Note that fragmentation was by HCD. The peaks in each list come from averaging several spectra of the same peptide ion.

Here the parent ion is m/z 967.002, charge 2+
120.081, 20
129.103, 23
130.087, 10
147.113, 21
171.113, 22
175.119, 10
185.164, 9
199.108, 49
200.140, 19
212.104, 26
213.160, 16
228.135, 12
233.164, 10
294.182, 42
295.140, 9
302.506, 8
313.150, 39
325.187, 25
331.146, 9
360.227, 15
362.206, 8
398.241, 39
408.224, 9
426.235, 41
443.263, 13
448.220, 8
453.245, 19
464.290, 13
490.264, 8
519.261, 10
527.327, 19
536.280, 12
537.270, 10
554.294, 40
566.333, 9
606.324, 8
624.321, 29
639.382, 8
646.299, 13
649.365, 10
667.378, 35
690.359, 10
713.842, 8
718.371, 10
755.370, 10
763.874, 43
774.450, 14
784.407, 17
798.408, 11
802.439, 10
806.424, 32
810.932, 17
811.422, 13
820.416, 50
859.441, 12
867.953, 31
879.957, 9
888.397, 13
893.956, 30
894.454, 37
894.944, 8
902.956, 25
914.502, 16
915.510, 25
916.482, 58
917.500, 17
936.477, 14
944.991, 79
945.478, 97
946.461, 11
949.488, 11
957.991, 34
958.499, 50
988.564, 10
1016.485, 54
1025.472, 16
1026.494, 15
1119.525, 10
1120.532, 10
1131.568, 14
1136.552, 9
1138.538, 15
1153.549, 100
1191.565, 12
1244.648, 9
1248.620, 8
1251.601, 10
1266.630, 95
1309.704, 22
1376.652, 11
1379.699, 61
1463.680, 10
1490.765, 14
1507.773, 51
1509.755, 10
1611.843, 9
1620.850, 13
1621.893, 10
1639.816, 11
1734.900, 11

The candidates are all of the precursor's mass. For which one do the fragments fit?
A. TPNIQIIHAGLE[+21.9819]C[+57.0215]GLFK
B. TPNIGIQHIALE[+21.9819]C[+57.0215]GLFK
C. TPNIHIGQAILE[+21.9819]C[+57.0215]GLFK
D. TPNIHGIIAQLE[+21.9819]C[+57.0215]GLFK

Answer A: TPNIQIIHAGLE[+21.9819]C[+57.0215]GLFK. Ion types: b and y; matched: 24 for A, 19 for B, 19 for C and 21 for D.

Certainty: 0.99
Annotated peaks:
120.081 → immonium F
129.103 → y1-H2O
130.087 → y1-NH3
147.113 → y1
171.113 → a2
199.108 → b2
200.140 → internal-NI-CO
212.104 → internal-PN
228.135 → internal-NI
294.182 → y2
295.140 → b3-H2O
313.150 → b3
325.187 → internal-PNI
331.146 → internal-C[+57.0215]GL
398.241 → a4
408.224 → b4-H2O
426.235 → b4
453.245 → internal-PNIQ
464.290 → y4
536.280 → b5-H2O
537.270 → b5-NH3
554.294 → b5
566.333 → internal-PNIQI
624.321 → y5
639.382 → a6
649.365 → b6-H2O
667.378 → b6
690.359 → y12^2
763.874 → b14^2
810.932 → y14^2
811.422 → y14^2 M+1
820.416 → b15^2
859.441 → y15-NH3^2
867.953 → y15^2
893.956 → b16^2
894.454 → b16^2 M+1
894.944 → b16^2 M+2
916.482 → y16^2
957.991 → parent-H2O^2
958.499 → parent-NH3^2
988.564 → b9
1016.485 → y9
1153.549 → y10
1248.620 → y11-H2O
1266.630 → y11
1507.773 → y13
1611.843 → a15
1620.850 → y14
1639.816 → b15
1734.900 → y15